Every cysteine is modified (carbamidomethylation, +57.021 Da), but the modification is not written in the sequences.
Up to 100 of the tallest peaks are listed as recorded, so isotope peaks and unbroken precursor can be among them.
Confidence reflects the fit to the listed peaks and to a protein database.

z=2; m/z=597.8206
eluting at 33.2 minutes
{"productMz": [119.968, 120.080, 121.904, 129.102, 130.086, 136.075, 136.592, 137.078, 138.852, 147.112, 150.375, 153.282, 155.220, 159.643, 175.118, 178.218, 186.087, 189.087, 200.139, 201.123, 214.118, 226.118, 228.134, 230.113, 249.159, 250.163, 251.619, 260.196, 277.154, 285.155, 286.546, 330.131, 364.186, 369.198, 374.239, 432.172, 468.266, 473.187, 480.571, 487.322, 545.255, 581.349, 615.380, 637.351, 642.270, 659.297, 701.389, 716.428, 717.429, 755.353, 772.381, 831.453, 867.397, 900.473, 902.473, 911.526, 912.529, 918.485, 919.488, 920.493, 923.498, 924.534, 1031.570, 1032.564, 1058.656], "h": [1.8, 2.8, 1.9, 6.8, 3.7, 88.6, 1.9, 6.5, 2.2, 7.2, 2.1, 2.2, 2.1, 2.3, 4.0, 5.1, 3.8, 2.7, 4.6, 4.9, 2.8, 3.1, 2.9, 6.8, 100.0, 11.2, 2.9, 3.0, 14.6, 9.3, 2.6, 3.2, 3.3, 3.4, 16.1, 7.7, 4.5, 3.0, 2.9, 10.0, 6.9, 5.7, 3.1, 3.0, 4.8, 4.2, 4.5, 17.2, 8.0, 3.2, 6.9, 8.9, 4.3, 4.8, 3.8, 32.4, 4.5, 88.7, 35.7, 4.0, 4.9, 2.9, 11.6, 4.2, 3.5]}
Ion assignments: y1+ +K at 147.112; y2+ +L at 260.196; y3+ +N at 374.239; y4+ +I at 487.322; y5+ +Q at 615.380; y6+ +T at 716.428; y7+ +D at 831.453; y8+ +S at 918.485; y9+ +L at 1031.570; b2+ +YL at 277.154; b3+ +S at 364.186; y1-H2O+ at 129.102; y1-NH3+ at 130.086; y8-H2O+ at 900.473; a2+ at 249.159; int IN-CO at 200.139; int LS at 201.123; int IN at 228.134; int TQ at 230.113; int SDTQ at 432.172; Imm-Y at 136.075; Imm-Y isotope at 137.078; a2+ isotope at 250.163; y6+ isotope at 717.429; y8+ isotope at 919.488; y8+ 2nd isotope at 920.493; y9+ isotope at 1032.564
Ranked matches:
#1 YLSDTQINLK, probability 0.99
Chemical formula: C53H87N13O18
Intensity explained: 74%
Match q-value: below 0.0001
Source protein: Cell cycle protein (Fjoh_1454, A5FJY8)
Location: 122-131
Organism: Flavobacterium johnsoniae
Probably mixed in: VDDLEGLKENVIVGHR (3+, m/z 598.32): y1+ at 175.118; b3+ at 330.131; y3+ at 369.198; y4+ at 468.266; y5+ at 581.349; y8+ at 923.498

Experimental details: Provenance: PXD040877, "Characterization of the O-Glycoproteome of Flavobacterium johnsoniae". The origin of the sample is Flavobacterium johnsoniae UW101. The enzyme used for digestion was trypsin. Data were collected on Orbitrap Fusion Lumos.